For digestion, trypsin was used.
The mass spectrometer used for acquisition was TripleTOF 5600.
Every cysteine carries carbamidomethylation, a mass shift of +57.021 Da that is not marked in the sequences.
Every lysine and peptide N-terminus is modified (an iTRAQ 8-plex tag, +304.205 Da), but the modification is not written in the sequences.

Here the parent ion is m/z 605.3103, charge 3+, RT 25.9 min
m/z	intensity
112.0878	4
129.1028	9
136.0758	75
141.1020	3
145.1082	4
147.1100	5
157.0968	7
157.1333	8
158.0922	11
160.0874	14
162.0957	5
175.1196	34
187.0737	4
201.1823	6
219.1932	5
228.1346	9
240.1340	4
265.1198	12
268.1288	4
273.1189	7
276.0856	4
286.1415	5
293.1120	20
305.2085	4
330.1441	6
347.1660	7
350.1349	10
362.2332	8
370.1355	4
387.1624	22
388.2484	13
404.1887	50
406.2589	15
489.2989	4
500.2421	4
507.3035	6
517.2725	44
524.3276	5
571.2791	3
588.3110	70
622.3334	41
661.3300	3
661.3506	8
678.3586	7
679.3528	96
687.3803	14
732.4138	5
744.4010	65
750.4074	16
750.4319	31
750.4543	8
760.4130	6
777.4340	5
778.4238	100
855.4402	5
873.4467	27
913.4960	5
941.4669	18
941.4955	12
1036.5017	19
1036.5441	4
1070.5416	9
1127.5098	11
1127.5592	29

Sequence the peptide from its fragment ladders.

The uncharged mass of the precursor at m/z 605.3103 (3+) is 1812.909 Da.

y series (read from the C-terminus; start 19.018, water plus a proton):
y1 175.1196: +156.1018 = R
y3 347.1660: +172.0464 = a gap that could be D + G
y4 404.1887: +57.0227 = G
y5 517.2725: +113.0838 = L/I
y6 588.3110: +71.0385 = A
y7 687.3803: +99.0693 = V
y8 744.4010: +57.0207 = G
y9 873.4467: +129.0457 = E
y10 1036.5017: +163.0550 = Y
What remains between the final y ion and the whole peptide (MH+)? 777.41 = an open gap

b series, N-terminal end first, starting from the mass of a proton (1.007):
b1 406.2589: +405.2516 = T with the terminal +304.21
b2 507.3035: +101.0446 = T
b3 622.3334: +115.0299 = D
b4 679.3528: +57.0194 = G
b5 778.4238: +99.0710 = V
b6 941.4955: +163.0717 = Y
b7 1070.5416: +129.0461 = E
b8 1127.5592: +57.0176 = G

That gives TTDGVYEGVALG(172.0464 Da)R; these steps do not settle the rest. Leu and Ile weigh the same, so both are written L.

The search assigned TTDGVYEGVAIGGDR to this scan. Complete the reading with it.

172.0464 = GD (calculated 172.048)
The whole peptide comes to 1812.916 Da, against 1812.909 measured.

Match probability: 99%
Ions assigned:
175.1196  y_1 +R
347.1660  y_3 +GD
404.1887  y_4 +G
517.2725  y_5 +I
588.3110  y_6 +A
687.3803  y_7 +V
744.4010  y_8 +G
873.4467  y_9 +E
1036.5017  y_10 +Y
406.2589  b_1 +T
507.3035  b_2 +T
622.3334  b_3 +D
679.3528  b_4 +G
778.4238  b_5 +V
941.4955  b_6 +Y
1070.5416  b_7 +E
1127.5592  b_8 +G
158.0922  y_1-NH3
273.1189  y_2-NH3
330.1441  y_3-NH3
387.1624  y_4-NH3
500.2421  y_5-NH3
571.2791  y_6-NH3
286.1415  y_6-NH3++
855.4402  y_9-H2O
489.2989  b_2-H2O
661.3506  b_4-H2O
760.4130  b_5-H2O
750.4319  a_5
913.4960  a_6
129.1028  internal GV-CO
157.0968  internal GV
228.1346  internal GVA
265.1198  internal YE-CO
293.1120  internal YE
350.1349  internal YEG
112.0878  R-NH3 immonium
136.0758  Y immonium